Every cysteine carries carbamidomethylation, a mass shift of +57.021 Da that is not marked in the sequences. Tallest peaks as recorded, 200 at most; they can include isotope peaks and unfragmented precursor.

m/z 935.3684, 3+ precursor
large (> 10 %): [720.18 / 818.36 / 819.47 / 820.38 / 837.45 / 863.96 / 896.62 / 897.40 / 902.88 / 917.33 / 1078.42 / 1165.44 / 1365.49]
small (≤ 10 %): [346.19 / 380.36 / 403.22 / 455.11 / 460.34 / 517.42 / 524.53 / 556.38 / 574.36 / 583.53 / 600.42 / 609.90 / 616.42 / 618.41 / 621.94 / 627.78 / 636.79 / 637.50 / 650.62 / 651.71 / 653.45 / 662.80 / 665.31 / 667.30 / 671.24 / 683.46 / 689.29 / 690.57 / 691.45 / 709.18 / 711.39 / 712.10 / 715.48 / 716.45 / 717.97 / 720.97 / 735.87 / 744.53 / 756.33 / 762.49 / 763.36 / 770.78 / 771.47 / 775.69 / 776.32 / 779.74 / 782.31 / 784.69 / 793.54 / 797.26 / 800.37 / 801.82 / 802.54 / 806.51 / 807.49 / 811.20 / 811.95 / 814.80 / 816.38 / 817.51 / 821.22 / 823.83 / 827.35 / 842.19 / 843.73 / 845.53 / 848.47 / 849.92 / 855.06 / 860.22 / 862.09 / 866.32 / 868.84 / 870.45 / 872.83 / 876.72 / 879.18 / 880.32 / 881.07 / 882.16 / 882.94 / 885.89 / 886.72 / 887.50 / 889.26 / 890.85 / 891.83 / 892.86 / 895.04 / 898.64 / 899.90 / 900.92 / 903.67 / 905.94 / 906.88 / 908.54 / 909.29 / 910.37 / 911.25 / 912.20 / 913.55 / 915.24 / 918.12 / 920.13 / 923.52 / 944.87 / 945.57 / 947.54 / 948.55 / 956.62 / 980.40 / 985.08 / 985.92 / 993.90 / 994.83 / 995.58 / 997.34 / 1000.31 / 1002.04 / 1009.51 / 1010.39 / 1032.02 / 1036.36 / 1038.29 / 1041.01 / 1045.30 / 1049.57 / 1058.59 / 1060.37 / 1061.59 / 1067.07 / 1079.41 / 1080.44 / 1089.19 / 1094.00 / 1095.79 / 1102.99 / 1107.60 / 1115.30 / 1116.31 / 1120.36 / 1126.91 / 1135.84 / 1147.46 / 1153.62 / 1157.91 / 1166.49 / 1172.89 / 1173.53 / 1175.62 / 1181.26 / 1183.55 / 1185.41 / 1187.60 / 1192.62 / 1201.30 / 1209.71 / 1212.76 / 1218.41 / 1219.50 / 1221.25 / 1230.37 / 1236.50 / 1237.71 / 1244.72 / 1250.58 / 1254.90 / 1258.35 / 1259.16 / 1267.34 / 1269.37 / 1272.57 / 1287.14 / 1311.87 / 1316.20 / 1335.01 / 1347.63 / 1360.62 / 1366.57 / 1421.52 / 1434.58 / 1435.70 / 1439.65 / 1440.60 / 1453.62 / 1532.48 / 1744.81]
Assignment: (ac)-ASDQRDTDFSAES(ph)PDLEEDGGGGGGGR [almost certain, 99%]
Error: -0.3 ppm
Bonds covered: 12 of 26
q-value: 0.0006
Observed mass: 2803.083 Da
Fragment assignments: 403.22 (y5) | 460.34 (y6 +G) | 574.36 (y8 +GG) | 689.29 (y9 +D) | 818.36 (y10 +E) | 636.79 (y14^2+) | 1439.65 (y15 +S(ph)) | 720.18 (y15^2+) | 784.69 (y16^2+ +E) | 863.96 (y18^2+ +SA) | 816.38 (b7) | 1078.42 (b9 +DF) | 1165.44 (b10 +S) | 1236.50 (b11 +A) | 1365.49 (b12 +E) | 993.90 (b17^2+) | 1058.59 (b18^2+ +E) | 1287.14 (b25^2+) | 800.37 (y10-18) | 627.78 (y14-18^2+) | 1218.41 (b11-18) | 1434.58 (b13-98) | 880.32 (b16-98^2+) | 1009.51 (b18-98^2+) | 1067.07 (b19-98^2+) | 902.88 (p-98^3+) | 817.51 (b7 M+1) | 1079.41 (b9 M+1) | 1166.49 (b10 M+1) | 1219.50 (b11-18 M+1) | 1366.57 (b12 M+1) | 1435.70 (b13-98 M+1) | 1440.60 (y15 M+1)

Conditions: Origin (species): Arabidopsis thaliana. Recorded for this sample: material: guard cell protoplasts; extract: phosphopeptide enrichment (HAMMOC titania). Enzyme: trypsin. The instrument in this experiment was LTQ Orbitrap. Expect fragment mass errors of up to 0.5 m/z.